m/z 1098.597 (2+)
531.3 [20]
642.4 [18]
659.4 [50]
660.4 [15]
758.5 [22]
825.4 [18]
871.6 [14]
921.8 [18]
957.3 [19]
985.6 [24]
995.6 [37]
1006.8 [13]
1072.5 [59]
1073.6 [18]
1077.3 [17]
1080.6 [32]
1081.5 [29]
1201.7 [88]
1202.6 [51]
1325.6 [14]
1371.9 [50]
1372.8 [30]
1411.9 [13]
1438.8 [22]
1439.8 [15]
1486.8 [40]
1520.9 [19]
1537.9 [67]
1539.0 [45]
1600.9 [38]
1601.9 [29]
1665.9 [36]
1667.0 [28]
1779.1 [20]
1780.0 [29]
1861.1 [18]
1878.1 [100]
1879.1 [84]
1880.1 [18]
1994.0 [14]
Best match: AIVALQNDGIESNLVQLVN(deam)GK [85%]
Modified residues: deamidation on N19
Chemical formula: C95H162N26O33
Theoretical neutral mass: 2195.1798 Da
From protein: Precursor of the S-layer proteins (slpA, Q183M8)
Residues: 309-329
Precursor neutral mass: 2195.179 Da
Residues the ladder does not order: A1-I2, L5-Q6, G9-I10, N19-K21
Peaks accounted for:
mz,ion
1878.1,b18
1201.7,y11
1879.1,b18 isotope
1537.9,b15
1072.5,y10
1202.6,y11 isotope
659.4,y6
1371.9,y13
1539.0,b15 isotope
1486.8,y14
1600.9,y15
995.6,b10
1665.9,b16
1372.8,y13 isotope
1601.9,y15 isotope
1667.0,b16 isotope
985.6,y9
758.5,y7
1438.8,b14
1779.1,b17
531.3,y5
1520.9,b15-NH3
957.3,y18++
1073.6,y10 isotope
1861.1,b18-NH3
921.8,y17++
642.4,y6-NH3
825.4,b8
1439.8,b14 isotope
660.4,y6 isotope
1994.0,y19-H2O
1325.6,b13
871.6,y8
1006.8,y19++

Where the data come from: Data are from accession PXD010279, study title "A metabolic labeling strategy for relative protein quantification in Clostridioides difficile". Taxonomy: Clostridioides difficile 630. Conditions of this sample: strain: 630Δerm; material: cells; extract: cytosolic protein fraction; medium: brain heart infusion (BHI) complex medium; time: late exponential phase; internal standard: 15N-labelled cells grown on 15N-CDCM. Protease: trypsin. MS instrument: LTQ Orbitrap Velos | fragmentation: CID. Fragment masses are of low resolution, good to about 0.5 m/z.